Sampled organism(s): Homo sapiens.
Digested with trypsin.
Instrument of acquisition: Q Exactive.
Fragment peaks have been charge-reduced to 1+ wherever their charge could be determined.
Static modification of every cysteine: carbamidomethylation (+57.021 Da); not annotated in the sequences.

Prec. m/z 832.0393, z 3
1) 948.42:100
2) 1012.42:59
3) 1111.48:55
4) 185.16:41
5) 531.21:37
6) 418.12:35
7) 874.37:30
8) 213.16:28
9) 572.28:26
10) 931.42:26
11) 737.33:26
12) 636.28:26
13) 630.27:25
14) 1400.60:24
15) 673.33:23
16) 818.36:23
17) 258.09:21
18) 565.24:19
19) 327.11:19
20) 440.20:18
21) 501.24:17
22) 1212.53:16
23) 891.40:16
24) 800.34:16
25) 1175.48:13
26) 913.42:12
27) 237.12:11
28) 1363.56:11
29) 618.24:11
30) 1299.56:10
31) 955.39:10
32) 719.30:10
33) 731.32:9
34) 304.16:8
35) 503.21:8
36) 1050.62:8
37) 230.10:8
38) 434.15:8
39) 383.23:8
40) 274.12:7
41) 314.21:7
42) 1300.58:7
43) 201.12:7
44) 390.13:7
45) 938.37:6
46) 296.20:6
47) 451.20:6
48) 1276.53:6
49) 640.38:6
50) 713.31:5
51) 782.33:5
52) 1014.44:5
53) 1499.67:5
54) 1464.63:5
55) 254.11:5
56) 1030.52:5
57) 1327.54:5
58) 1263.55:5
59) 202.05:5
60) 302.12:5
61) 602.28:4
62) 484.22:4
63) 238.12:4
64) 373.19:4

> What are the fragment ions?
a_2: 185.16
b_2: 213.16
y_4-H2O++: 274.12
b_3-H2O: 296.20
y_2: 304.16
b_3: 314.21
internal CIV: 373.19
b_4-H2O: 383.23
internal PCC: 418.12
internal CCI: 434.15
y_3: 451.20
y_4-CH4SO: 501.24
internal PCCI: 531.21
y_4: 565.24
y_5-CH4SO: 572.28
internal PCCIV: 630.27
y_5: 636.28
y_6-CH4SO: 673.33
internal PCCIVT: 731.32
y_6: 737.33
b_7-H2O: 800.34
b_7: 818.36
y_7-CH4SO: 891.40
b_8-H2O: 913.42
y_7-NH3: 938.37
y_8-CH4SO: 948.42
y_7: 955.39
y_8: 1012.42
b_9: 1030.52
y_9-CH4SO: 1111.48
y_9: 1175.48
y_10-CH4SO: 1212.53
y_10: 1276.53
y_11-CH4SO: 1299.56
y_11: 1363.56
y_12-CH4SO: 1400.60
y_13-CH4SO: 1499.67

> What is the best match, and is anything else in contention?
LVTSPCCIVTSTYGW[Dioxidation]TANM[Oxidation]ER - 90%